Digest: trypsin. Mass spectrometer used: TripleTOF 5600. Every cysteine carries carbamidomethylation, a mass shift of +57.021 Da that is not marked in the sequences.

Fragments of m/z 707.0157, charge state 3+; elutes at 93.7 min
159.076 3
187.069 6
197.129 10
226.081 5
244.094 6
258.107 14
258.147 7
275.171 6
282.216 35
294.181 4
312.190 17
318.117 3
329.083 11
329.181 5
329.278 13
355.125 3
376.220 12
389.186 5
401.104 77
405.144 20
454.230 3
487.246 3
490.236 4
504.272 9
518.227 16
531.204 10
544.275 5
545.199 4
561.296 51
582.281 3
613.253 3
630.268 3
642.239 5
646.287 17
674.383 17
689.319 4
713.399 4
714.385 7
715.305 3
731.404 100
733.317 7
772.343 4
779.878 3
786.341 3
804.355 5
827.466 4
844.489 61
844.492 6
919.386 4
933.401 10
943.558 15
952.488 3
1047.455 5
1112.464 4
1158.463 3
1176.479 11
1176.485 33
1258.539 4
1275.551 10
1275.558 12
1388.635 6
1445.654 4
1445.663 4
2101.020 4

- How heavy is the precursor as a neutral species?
  The m/z less the proton mass (1.00728), all multiplied by 3, is 2118.025 Da.

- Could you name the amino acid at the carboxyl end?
  Lysine, i.e. K.

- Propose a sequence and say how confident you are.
  DAAM(+15.99)LQSAENEVLGLGQTQK
How sure: 0.99

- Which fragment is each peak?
    731.40 y7
  844.49 y8
  561.30 y5
  1176.49 b11
  405.14 b4
  674.38 y6
  646.29 b6
  518.23 b5
  943.56 y9
  258.11 b3
  376.22 y3
  1275.55 b12
  933.40 b9
  504.27 y4
  714.39 y7-NH3
  258.15 y2-NH3
  733.32 b7
  244.09 int(EN)
  187.07 b2
  1388.64 b13
  275.17 y2
  804.36 b8
  544.28 y5-NH3
  226.08 int(EN-H2O)
  389.19 int(M(+15.99)LQ)
  329.18 y6-NH3²⁺
  713.40 y7-H2O
  827.47 y8-NH3
  490.24 a5
  1445.65 b14
  1158.46 b11-H2O
  715.31 b7-H2O
  786.34 b8-H2O
  487.25 y4-NH3
  454.23 b5-CH4SO
  159.08 a2